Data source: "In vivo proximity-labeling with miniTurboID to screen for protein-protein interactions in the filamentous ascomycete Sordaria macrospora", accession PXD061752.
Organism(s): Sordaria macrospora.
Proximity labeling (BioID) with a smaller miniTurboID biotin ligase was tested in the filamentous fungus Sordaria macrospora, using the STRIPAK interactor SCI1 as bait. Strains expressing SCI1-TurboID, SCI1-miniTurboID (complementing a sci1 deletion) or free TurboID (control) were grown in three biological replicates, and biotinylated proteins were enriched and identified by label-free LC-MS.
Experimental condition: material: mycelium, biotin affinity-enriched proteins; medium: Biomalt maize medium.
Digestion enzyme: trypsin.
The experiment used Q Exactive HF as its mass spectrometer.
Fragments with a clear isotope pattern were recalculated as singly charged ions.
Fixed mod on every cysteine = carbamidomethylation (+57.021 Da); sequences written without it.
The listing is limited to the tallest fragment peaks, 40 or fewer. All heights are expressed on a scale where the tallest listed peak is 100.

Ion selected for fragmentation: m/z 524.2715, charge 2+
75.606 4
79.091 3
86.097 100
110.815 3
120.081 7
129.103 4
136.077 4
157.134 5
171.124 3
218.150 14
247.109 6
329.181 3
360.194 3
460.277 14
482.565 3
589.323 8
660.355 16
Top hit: [-17.0265]-QYLAELEAK, probability 0.99
Monoisotopic mass: 1046.5284 Da; Mass error: +0.0 ppm; Cleavages seen: 4 of 8; Protein's organism: Sordaria macrospora; Observed mass: 1046.528 Da
Ions assigned:
immonium L/I 86.097
y(1)-H2O 129.103
immonium Y 136.077
y(2) 218.150
a(2) 247.109
y(3)-H2O 329.181
a(3) 360.194
y(4) 460.277
y(5) 589.323
y(6) 660.355